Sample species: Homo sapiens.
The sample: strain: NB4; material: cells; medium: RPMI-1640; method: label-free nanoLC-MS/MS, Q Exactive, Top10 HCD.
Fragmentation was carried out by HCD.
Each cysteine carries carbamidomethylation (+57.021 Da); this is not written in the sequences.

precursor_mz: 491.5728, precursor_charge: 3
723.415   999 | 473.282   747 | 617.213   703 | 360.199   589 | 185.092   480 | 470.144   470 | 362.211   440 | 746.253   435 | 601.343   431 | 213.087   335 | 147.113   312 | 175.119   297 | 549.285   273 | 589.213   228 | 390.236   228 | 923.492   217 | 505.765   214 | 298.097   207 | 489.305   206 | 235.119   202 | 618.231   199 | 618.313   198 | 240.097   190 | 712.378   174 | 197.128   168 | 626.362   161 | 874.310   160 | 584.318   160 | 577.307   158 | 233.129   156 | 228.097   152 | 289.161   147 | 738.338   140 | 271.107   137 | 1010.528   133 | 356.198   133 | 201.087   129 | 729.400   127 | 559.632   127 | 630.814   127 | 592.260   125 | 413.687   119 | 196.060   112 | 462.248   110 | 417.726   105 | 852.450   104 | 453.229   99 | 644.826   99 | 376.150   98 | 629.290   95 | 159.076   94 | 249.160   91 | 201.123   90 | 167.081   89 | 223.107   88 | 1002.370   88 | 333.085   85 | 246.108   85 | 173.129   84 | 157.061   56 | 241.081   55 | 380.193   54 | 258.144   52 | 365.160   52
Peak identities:
147.113 → y1
390.236 → y4
489.305 → y5
626.362 → y6
723.415 → y7
362.211 → y7 2+
852.450 → y8
923.492 → y9
462.248 → y9 2+
1010.528 → y10
505.765 → y10 2+
549.285 → y11 2+
630.814 → y12 2+
453.229 → y13 3+
213.087 → b2
376.150 → b3
417.726 → y8-H2O 2+
185.092 → a2
228.097 → internal-SSA-H2O
246.108 → internal-SSA
577.307 → internal-PHVSGV
Best match: DPYSSAEPHVSGVK, probability 0.99
Modifications: none | Calculated monoisotopic mass: 1471.6943 Da | Precursor error: +1.5 ppm | Explained intensity: 38% | Cleavages seen: 11 of 13 | Order not shown by the fragments: S11-V13